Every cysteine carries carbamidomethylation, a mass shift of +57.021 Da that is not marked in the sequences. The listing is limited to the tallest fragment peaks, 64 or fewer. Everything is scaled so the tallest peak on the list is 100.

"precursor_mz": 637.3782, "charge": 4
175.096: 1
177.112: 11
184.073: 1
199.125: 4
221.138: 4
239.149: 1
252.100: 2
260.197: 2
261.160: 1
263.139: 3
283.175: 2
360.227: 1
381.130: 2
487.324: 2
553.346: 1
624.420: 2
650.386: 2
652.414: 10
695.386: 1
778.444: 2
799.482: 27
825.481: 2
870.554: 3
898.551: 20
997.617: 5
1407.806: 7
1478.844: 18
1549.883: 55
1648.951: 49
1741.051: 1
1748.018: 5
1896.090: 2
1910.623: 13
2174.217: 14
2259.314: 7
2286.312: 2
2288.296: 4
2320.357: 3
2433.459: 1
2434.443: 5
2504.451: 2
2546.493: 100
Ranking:
- [+42.0106]-ALLRGVFVVAAKRTPFGAYGGLLK (0.99)
Modifications: acetylation on the N-terminus | Molecular formula: C121H196N32O28 | Monoisotopic mass: 2545.4897 Da | Precursor error: -2.3 ppm | Matched intensity: 82% | Bonds covered: 14 of 23 | Organism: Homo sapiens
Interpreted peaks: y2 260.197 | y5 487.324 | y6 650.386 | y8 778.444 | y13 1407.806 | y14 1478.844 | y15 1549.883 | y16 1648.951 | y17 1748.018 | y22 2320.357 | y23 2433.459 | b5 553.346 | b6 652.414 | b7 799.482 | b8 898.551 | b9 997.617 | b21 2174.217 | a6 624.420 | a8 870.554 | parent 2546.493

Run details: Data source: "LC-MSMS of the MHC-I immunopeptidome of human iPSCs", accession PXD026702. The sample was sourced from Homo sapiens. Conditions of this sample: strain: Fibro-iPSC; material: cells; treatment: untreated; extract: MHC class I immunoprecipitation (W6/32). Protease treatment was omitted before the peptides were measured. Instrument used: Q Exactive HF.